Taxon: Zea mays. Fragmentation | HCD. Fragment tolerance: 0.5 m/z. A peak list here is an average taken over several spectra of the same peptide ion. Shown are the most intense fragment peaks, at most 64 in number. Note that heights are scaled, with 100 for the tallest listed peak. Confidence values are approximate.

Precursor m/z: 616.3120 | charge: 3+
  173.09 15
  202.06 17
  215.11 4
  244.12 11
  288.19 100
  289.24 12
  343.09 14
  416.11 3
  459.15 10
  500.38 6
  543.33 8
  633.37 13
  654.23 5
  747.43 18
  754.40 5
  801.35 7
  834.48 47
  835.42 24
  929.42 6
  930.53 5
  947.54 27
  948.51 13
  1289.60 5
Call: DLETVENVLSNMVDIR
Confidence: 0.99
Modified residues: none; Theoretical neutral mass: 1845.9142 Da
Peaks accounted for: 202.06 y3 2+, 288.19 y2, 459.15 b4, 633.37 y5, 747.43 y6, 801.35 b7, 834.48 y7, 835.42 y7 iso1, 929.42 y8-H2O, 947.54 y8, 948.51 y8 iso1, 1289.60 y11